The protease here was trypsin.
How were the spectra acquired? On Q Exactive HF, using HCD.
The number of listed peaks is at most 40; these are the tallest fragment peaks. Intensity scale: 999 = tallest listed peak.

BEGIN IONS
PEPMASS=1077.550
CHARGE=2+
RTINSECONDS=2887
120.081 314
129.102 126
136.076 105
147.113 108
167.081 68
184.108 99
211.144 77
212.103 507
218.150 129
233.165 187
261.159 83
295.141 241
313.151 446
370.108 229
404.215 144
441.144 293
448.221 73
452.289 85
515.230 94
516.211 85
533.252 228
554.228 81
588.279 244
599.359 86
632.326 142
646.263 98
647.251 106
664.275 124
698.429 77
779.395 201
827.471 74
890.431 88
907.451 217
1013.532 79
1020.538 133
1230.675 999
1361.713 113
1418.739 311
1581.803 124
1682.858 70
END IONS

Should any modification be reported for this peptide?
No.

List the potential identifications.
LFPNTYGMPLIQFVEGEAK
Chance of being right: 99%

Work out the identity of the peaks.
y1 at 147.113 | y2 at 218.150 | y4 at 404.215 | y5 at 533.252 | y6 at 632.326 | y7 at 779.395 | y8 at 907.451 | y9 at 1020.538 | y11 at 1230.675 | y12 at 1361.713 | y13 at 1418.739 | y14 at 1581.803 | y15 at 1682.858 | b2 at 261.159 | y1-H2O at 129.102 | y8-NH3 at 890.431 | a2 at 233.165 | internal PN-CO at 184.108 | internal PL at 211.144 | internal PN at 212.103 | internal PNT-H2O at 295.141 | internal PNT at 313.151 | internal PLIQ at 452.289 | internal PLIQF at 599.359 | internal PNTYGM at 664.275 | internal PLIQFV at 698.429 | Imm-F at 120.081 | Imm-Y at 136.076

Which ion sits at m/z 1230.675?
Assignment for m/z 1230.675: y11, i.e. the last 11 residues (PLIQFVEGEAK), charge 1+.

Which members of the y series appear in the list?
y1, y2, y4, y5, y6, y7, y8, y9, y11, y12, y13, y14 and y15.

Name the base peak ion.
It is y11 at m/z 1230.675: the last 11 residues (PLIQFVEGEAK), charge 1+.